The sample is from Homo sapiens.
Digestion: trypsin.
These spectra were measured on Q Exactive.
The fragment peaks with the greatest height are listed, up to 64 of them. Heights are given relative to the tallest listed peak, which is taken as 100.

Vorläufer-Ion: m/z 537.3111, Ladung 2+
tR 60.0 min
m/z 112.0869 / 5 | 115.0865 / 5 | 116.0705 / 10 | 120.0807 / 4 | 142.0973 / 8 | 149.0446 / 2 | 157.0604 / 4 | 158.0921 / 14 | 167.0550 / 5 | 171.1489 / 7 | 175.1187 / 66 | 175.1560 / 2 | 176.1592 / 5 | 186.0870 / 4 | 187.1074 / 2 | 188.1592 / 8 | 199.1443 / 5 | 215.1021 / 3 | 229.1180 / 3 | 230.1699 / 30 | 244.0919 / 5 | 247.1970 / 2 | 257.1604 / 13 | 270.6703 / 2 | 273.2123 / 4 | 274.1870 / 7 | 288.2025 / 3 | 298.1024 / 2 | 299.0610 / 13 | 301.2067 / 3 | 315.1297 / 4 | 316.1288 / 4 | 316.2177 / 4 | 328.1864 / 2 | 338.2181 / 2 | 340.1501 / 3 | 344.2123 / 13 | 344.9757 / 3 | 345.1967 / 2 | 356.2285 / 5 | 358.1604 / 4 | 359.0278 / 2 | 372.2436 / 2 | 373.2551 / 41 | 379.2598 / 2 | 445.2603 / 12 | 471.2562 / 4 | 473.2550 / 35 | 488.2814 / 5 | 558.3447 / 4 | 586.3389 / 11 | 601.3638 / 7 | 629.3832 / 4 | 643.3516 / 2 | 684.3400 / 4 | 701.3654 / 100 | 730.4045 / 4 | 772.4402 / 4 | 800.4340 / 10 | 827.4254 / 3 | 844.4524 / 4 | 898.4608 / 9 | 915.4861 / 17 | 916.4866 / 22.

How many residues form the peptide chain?
Number of residues: 7.

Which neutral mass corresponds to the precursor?
By the relation M = (m/z − 1.00728) × 2, M is 1072.608 Da.

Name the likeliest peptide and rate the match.
[TMT6plex]-NEIDVVR
Posterior probability: 99%

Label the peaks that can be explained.
701.3654 b4 | 175.1187 y1 | 373.2551 y3 | 473.2550 b2 | 230.1699 intact tag | 158.0921 y1-NH3 | 257.1604 y2-NH3 | 344.2123 b1 | 445.2603 a2 | 586.3389 b3 | 800.4340 b5 | 601.3638 y5 | 171.1489 int VV-CO | 274.1870 y2 | 112.0869 imm(R-NH3) | 199.1443 int VV | 488.2814 y4 | 356.2285 y3-NH3 | 316.2177 a1 | 730.4045 y6 | 684.3400 b4-NH3 | 471.2562 y4-NH3 | 558.3447 a3 | 358.1604 int EID | 772.4402 a5 | 340.1501 int EID-H2O | 229.1180 int ID | 215.1021 int DV | 187.1074 int DV-CO | 328.1864 int IDV